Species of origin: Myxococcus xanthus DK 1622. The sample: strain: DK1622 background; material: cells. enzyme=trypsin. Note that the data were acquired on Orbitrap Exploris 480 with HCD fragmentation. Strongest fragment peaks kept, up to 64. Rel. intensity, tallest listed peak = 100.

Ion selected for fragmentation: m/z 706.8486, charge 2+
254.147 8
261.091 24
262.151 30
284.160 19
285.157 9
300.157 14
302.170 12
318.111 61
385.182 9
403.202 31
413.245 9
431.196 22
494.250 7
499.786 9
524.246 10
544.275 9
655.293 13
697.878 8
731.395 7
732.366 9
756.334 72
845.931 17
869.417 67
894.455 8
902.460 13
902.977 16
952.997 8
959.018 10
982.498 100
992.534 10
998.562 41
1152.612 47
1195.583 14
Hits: {"MEGILLTMFDSR": "99%"}
Elemental formula: C61H101N15O19S2 | Monoisotopic mass: 1411.6840 Da | Mass error: -0.9 ppm | Share of listed intensity explained: 67% | Protein match: Chromosome partitioning protein ParA (parA, Q1CVJ3) | Location: 198-209
Peaks accounted for: 262.151 -> y2, 524.246 -> y4, 655.293 -> y5, 756.334 -> y6, 869.417 -> y7, 982.498 -> y8, 1152.612 -> y10, 261.091 -> b2, 318.111 -> b3, 431.196 -> b4, 544.275 -> b5, 403.202 -> a4, 300.157 -> int EGI